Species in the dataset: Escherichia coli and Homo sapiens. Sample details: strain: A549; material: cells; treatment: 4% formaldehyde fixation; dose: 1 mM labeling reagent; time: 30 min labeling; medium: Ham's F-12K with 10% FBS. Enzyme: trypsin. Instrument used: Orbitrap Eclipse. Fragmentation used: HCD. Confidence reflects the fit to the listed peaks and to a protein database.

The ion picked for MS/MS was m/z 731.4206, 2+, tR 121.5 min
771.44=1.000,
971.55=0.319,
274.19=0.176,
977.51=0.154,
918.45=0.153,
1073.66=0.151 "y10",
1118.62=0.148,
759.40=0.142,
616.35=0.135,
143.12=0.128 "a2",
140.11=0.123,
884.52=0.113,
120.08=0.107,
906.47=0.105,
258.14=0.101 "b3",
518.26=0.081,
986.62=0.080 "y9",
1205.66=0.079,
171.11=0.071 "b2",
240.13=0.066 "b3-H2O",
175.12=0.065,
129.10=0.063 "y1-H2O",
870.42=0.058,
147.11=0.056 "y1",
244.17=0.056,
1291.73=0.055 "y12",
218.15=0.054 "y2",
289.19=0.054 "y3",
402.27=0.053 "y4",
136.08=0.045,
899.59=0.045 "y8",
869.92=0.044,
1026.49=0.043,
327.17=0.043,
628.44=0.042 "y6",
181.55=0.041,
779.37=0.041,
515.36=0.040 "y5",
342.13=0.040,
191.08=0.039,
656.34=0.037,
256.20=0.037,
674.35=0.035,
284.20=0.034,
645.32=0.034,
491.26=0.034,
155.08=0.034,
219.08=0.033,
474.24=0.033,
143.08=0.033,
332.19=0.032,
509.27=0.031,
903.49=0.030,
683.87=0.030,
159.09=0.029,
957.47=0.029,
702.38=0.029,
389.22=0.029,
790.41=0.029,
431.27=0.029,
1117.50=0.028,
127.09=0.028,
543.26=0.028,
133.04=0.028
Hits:
1) GISMSSSK(prop)LLLAAK [high, 90%]
Mods: propionylation on K8 | Calculated monoisotopic mass: 1460.8273 Da | Mass error: -0.4 ppm | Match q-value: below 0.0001 | Source protein: Talin-1 (TLN1, Q9Y490) | Protein positions: 1307-1320 | Species: Homo sapiens | Stretches of unproven order: G1-I2, S7-K8